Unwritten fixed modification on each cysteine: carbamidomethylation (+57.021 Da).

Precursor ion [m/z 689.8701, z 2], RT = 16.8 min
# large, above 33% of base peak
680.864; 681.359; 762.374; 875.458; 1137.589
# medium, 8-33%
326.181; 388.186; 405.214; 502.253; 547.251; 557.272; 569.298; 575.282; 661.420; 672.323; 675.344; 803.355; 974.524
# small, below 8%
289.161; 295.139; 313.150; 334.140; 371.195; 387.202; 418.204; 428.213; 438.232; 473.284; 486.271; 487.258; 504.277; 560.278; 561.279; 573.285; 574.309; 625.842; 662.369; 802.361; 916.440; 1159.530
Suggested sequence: QIYVLSKEEGGR (almost certain)
Calculated mass: 1377.7252 Da
Precursor error: +0.3 ppm
Share of listed intensity explained: 75%
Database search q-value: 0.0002
Peptide ends: one end was not made by the enzyme
Order not shown by the fragments: G11-R12
Peak annotations: {"289.161": "y3", "418.204": "y4", "547.251": "y5", "675.344": "y6", "762.374": "y7", "875.458": "y8", "438.232": "y8^2", "974.524": "y9", "1137.589": "y10", "569.298": "y10^2", "625.842": "y11^2", "405.214": "b3", "504.277": "b4", "574.309": "b10^2", "387.202": "b3-H2O", "388.186": "b3-NH3", "486.271": "b4-H2O", "487.258": "b4-NH3", "680.864": "parent-H2O^2", "681.359": "parent-NH3^2"}

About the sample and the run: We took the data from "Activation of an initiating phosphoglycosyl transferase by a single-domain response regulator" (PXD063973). Sample source (organism): Myxococcus xanthus DK 1622. Cleavage enzyme: trypsin. For these measurements the instrument was Orbitrap Exploris 480 and fragmentation was done by HCD.